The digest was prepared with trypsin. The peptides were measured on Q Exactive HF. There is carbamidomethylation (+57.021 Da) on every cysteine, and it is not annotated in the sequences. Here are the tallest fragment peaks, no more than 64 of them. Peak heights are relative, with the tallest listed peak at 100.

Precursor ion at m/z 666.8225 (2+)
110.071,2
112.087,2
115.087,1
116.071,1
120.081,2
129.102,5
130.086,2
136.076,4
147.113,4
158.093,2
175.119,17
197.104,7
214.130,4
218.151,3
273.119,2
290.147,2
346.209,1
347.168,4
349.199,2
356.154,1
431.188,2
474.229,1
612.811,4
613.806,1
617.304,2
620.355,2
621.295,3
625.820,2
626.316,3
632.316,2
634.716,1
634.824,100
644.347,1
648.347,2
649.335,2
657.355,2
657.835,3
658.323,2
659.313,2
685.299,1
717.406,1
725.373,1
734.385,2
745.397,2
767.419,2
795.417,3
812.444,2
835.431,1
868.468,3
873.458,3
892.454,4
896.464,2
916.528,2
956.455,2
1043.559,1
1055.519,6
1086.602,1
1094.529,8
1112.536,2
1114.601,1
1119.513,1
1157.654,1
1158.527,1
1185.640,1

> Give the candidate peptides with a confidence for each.
* GRYGTLFTM(ox)DR | very strong, 99%

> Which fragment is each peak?
175.12 y1, 290.15 y2, 685.30 y5, 956.46 y8, 1119.51 y9, 214.13 b2, 648.35 b6, 795.42 b7, 896.46 b8, 1158.53 b10, 158.09 y1-17, 273.12 y2-17, 474.23 y4-64, 734.39 y6-64, 835.43 y7-64, 892.45 y8-64, 1055.52 y9-64, 197.10 b2-17, 1094.53 b10-64, 349.20 a3, 620.36 a6, 767.42 a7, 868.47 a8, 634.82 precursor-64^2, 112.09 immonium R-17, 120.08 immonium F, 136.08 immonium Y

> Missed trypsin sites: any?
Yes: after R2 (1 in all).

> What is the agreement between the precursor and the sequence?
theoretical_mz=666.8219; error=+0.9 ppm.

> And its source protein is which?
Transforming growth factor-beta-induced protein ig-h3 (TGFBI, Q15582), residues 486 to 496.